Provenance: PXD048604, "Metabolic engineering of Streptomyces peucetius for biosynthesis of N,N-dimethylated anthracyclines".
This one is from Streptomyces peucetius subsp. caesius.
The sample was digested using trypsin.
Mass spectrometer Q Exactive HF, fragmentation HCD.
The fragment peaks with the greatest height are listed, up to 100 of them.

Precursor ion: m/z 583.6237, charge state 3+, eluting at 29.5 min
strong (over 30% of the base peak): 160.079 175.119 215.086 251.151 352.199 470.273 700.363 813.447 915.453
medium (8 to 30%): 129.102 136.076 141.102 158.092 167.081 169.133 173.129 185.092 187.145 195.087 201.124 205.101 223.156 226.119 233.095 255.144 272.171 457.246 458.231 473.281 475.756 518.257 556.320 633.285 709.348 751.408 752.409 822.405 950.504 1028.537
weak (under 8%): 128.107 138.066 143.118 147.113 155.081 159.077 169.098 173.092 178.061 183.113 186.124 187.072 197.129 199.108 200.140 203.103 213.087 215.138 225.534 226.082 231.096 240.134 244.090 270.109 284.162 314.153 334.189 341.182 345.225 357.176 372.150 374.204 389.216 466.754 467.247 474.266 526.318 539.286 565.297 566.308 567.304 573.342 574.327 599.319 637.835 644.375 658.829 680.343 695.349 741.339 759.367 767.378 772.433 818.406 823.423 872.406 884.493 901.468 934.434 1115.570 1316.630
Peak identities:
175.12	y1 +R
389.22	y3 +VD
518.26	y4 +E
633.29	y5 +D
818.41	y6 +K[+57.0215]
915.45	y7 +P
458.23	y7 2+
1028.54	y8 +L
1115.57	y9 +S
658.83	y12 2+ +GGS
709.35	y13 2+ +T
233.10	b2 +MT
158.09	y1-NH3
215.09	b2-H2O
314.15	b3-H2O
205.10	a2
741.34	internal PK[+57.0215]DEVD
Leading candidate: MTVTGGSSLPK[+57.0215]DEVDR (confidence 0.90)
PTMs: carbamidomethylation on K11
Monoisotopic mass: 1747.8411 Da
Mass error: +4.7 ppm
Share of listed intensity explained: 29%
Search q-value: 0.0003
Observed mass: 1747.849 Da